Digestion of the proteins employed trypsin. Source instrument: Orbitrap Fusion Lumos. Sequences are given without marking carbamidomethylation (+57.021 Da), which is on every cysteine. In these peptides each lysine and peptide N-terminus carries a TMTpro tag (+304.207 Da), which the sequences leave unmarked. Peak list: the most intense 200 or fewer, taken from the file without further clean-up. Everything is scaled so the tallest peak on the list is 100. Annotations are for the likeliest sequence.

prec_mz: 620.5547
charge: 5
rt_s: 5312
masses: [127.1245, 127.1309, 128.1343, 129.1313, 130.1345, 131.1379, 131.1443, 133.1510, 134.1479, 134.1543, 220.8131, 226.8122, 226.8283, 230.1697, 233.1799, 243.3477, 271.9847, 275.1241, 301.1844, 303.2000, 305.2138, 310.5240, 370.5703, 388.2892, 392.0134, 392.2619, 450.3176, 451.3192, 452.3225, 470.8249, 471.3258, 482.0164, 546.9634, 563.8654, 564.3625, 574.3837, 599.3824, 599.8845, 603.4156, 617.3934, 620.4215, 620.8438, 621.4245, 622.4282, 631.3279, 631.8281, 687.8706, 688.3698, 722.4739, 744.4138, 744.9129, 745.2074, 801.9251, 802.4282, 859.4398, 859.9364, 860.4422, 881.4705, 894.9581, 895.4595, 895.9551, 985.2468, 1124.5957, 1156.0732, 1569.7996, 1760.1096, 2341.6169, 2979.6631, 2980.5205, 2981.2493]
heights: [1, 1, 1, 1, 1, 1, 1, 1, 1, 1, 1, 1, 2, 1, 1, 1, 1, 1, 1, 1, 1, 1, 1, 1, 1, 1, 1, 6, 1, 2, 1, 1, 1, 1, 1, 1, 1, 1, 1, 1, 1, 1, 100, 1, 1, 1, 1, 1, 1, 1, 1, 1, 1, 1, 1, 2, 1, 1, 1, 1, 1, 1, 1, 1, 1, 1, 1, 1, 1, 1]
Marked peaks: 451.3192 y1, 859.9364 b13^2 M+1, 470.8249 y3^2, 859.4398 b13^2, 134.1479 tag reporter, 599.3824 y5^2, 127.1309 tag reporter, 129.1313 tag reporter, 128.1343 tag reporter, 133.1510 tag reporter, 130.1345 tag reporter, 131.1443 tag reporter, 131.1379 tag reporter, 895.4595 b14^2 M+1, 127.1245 tag reporter, 134.1543 tag reporter, 563.8654 y4^2, 564.3625 y4^2 M+1, 631.3279 b9^2, 895.9551 b14^2 M+2, 631.8281 b9^2 M+1, 471.3258 y3^2 M+1, 305.2138 whole tag, 599.8845 y5^2 M+1, 894.9581 b14^2, 860.4422 b13^2 M+2, 687.8706 b10^2, 688.3698 b10^2 M+1, 452.3225 y1 M+1, 801.9251 b12^2, 744.9129 b11^2 M+1, 802.4282 b12^2 M+1, 1124.5957 b8, 617.3934 b4, 744.4138 b11^2
Best candidate: AAGLSQYEHLIDDAIAWGKK
Conf.: 99%
Modified residues: only the fixed ones | Molecular formula: C123[13C]21H227N29[15N]6O39 | Theoretical neutral mass: 3097.7382 Da | Cleavages seen: 12 of 19 | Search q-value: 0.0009 | Measured neutral mass: 3097.737 Da